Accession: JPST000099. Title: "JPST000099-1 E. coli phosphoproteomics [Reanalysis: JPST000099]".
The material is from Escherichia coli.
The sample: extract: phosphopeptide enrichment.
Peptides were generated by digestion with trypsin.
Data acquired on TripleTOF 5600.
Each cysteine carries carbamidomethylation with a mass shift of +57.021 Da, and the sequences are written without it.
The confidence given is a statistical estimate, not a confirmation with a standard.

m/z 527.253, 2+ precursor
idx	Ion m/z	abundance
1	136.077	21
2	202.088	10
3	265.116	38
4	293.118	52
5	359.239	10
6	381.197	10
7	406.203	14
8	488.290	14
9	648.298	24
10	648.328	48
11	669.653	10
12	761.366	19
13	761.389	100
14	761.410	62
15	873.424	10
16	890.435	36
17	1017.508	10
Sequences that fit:
* YELCEIAR - 98%
Modifications: only the fixed ones; Formula: C45H72N12O15S; Theoretical neutral mass: 1052.4961 Da; Matched intensity: 63%; Bonds covered: 5 of 7; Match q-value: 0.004; Source protein: Phosphopentomutase (deoB, P0A6K8); Taxon: Escherichia coli; Observed mass: 1052.491 Da; Specificity: one end was not made by the enzyme
Fragment ions:
136.077: immonium Y
265.116: a2
293.118: b2
359.239: y3
381.197: y6 2+
406.203: b3
488.290: y4
761.389: y6
873.424: y7-NH3
890.435: y7